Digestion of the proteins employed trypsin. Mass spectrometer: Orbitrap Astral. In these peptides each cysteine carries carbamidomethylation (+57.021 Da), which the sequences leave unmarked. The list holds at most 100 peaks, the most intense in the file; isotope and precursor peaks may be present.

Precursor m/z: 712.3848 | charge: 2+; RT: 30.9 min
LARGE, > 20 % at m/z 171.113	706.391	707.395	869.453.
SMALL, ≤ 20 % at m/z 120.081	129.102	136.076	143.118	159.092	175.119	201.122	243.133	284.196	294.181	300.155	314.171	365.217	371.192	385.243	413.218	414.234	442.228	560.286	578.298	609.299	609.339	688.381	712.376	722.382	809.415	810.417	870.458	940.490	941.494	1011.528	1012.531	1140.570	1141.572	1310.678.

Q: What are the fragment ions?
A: 294.181 y2, 365.217 y3, 609.339 y5, 706.391 y6, 869.453 y7, 940.490 y8, 1011.528 y9, 1140.570 y10, 1310.678 y12, 171.113 b2, 284.196 b3, 129.102 y1-H2O, 143.118 a2, 243.133 internal IE, 300.155 internal GIE, 314.171 internal IEA, 371.192 internal GIEA, 413.218 internal PPFA, 560.286 internal PPFAF, 120.081 immonium F, 136.076 immonium Y, 707.395 y6 isotope, 870.458 y7 isotope, 941.494 y8 isotope, 1012.531 y9 isotope, 1141.572 y10 isotope

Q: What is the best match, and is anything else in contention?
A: IGIEAAYPPFAFK
Confidence: 0.99

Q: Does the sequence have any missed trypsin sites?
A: It has none.

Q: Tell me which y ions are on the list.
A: y2, y3, y5, y6, y7, y8, y9, y10 and y12.

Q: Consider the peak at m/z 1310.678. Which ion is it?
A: The ion at m/z 1310.678 is y12, corresponding to the last 12 residues (GIEAAYPPFAFK), charge 1+.